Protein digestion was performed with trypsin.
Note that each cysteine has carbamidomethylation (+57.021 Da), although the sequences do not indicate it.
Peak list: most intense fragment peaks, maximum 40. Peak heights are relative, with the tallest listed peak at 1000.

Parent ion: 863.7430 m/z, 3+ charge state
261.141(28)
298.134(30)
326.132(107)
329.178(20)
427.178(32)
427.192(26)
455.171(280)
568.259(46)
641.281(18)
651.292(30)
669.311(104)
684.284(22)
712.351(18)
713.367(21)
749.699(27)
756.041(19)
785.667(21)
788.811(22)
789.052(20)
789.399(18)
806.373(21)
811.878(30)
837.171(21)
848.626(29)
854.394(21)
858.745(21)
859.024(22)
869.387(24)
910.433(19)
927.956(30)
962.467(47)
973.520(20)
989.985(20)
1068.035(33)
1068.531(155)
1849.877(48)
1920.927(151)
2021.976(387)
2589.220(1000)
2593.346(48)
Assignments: 1849.877 -> y15 | 1920.927 -> y16 | 2021.976 -> y17 | 1068.035 -> y18²⁺ | 326.132 -> b3 | 455.171 -> b4 | 568.259 -> b5 | 669.311 -> b6 | 869.387 -> b8 | 651.292 -> b6-H2O | 298.134 -> a3 | 427.178 -> a4 | 2589.220 -> prec | 329.178 -> internal KAE
Suggested sequence: [-17.0265]-QDVELTAEDLHELAEQFKAEYK 90%
Intensity explained: 75% | Bond coverage: 6 of 21 | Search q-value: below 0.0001 | Measured neutral mass: 2588.207 Da | Order taken from the database: Q1-V3, D9-K22